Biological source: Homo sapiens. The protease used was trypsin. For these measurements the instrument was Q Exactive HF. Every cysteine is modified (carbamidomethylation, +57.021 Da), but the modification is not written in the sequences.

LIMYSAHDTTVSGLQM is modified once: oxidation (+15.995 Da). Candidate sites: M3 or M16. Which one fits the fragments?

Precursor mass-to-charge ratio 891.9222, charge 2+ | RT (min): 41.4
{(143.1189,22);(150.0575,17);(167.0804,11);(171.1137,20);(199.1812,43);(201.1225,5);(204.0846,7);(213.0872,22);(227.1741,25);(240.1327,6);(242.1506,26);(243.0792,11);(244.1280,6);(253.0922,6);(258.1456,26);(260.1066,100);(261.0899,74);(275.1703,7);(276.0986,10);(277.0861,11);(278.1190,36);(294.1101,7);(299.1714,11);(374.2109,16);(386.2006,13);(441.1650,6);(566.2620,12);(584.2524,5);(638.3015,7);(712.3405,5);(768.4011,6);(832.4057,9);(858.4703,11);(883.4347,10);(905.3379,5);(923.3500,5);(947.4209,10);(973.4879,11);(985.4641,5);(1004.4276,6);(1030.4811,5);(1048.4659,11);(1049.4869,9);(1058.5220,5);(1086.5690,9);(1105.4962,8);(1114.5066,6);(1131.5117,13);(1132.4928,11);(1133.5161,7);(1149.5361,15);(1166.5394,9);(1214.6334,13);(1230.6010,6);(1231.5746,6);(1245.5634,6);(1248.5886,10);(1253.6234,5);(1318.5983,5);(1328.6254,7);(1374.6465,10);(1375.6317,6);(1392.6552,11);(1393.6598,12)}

With the modification on M3 there is a fit to y1 at 150.0575, y2 at 278.1190 and b3 at 374.2109; with it on M16 there is not. The modification is placed on M3, which gives LIM[+15.9949]YSAHDTTVSGLQM.

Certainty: 99%
Fragment assignments: y2-H2O 260.1066, y2-NH3 261.0899, a2 199.1812, y2 278.1190, internal SGL 258.1456, b2 227.1741, y1 150.0575, b3 374.2109, b10 1149.5361, internal SGLQ 386.2006, b10-H2O 1131.5117, b13 13C 1393.6598, b10-H2O(2+) 566.2620, b13 1392.6552, b9 1048.4659, internal GLQ 299.1714, b8-CH4SO 883.4347, b13-H2O 1374.6465, b11 1248.5886, b8 947.4209, b7 832.4057, internal VSG 244.1280, b7-CH4SO 768.4011, internal SGL-H2O 240.1327, b11-H2O 1230.6010, b9-H2O 1030.4811